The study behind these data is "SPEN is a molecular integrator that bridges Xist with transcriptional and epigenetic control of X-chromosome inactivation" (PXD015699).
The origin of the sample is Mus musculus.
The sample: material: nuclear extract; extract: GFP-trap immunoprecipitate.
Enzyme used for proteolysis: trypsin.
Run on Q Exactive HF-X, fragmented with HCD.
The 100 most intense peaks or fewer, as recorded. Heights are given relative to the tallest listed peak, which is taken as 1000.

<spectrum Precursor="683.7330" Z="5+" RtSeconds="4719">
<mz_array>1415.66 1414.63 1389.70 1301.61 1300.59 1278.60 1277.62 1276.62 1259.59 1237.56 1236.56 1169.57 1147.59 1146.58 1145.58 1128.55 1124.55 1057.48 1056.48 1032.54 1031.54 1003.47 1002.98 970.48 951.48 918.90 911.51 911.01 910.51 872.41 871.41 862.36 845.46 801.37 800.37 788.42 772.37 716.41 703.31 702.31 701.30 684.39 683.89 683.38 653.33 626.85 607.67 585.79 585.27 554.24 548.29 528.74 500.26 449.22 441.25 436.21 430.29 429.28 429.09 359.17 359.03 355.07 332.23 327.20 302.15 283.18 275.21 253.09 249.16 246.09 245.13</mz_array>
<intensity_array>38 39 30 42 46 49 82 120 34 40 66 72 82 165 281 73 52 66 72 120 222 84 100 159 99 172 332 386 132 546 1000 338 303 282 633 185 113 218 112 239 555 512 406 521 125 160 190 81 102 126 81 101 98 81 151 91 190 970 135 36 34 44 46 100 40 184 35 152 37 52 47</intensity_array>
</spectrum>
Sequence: DHPFGFVAVPTKNPDGTMNLMNWECAIPGKK - secure
PTMs: none | Share of listed intensity explained: 63% | Bond coverage: 16 of 30 | Protein match: SUMO-conjugating enzyme UBC9 (Ube2i, P63280) | Position in protein: 19-49 | Protein's organism: Mus musculus | Neutral mass: 3413.629 Da
Ion assignments: b8 at 871.41, y4 at 429.28, b7 at 800.37, b6 at 701.30, b8 iso1 at 872.41, y8 at 845.46, b7 iso1 at 801.37, y10 at 1145.58, b6 iso1 at 702.31, y9 at 1031.54, y7 at 716.41, y4 iso1 at 430.29, int(PGK) at 283.18, y10 iso1 at 1146.58, b9 at 970.48, b2 at 253.09, int(PTKN) at 441.25, b5 at 554.24, int(PTKNPD) at 653.33, y11 at 1276.62, y9 iso1 at 1032.54, b6 iso2 at 703.31, y18++ at 1002.98, int(PTK) at 327.20, b8++ at 436.21, y18++ iso1 at 1003.47, y10 iso2 at 1147.59, y11 iso1 at 1277.62, int(PFGF) at 449.22, int(PFGFV) at 548.29, y10-NH3 at 1128.55, int(MN) at 246.09, int(PF) at 245.13, y3 at 332.23, int(PFG) at 302.15, int(MNL) at 359.17, y2 at 275.21, y11-NH3 at 1259.59, y12 at 1389.70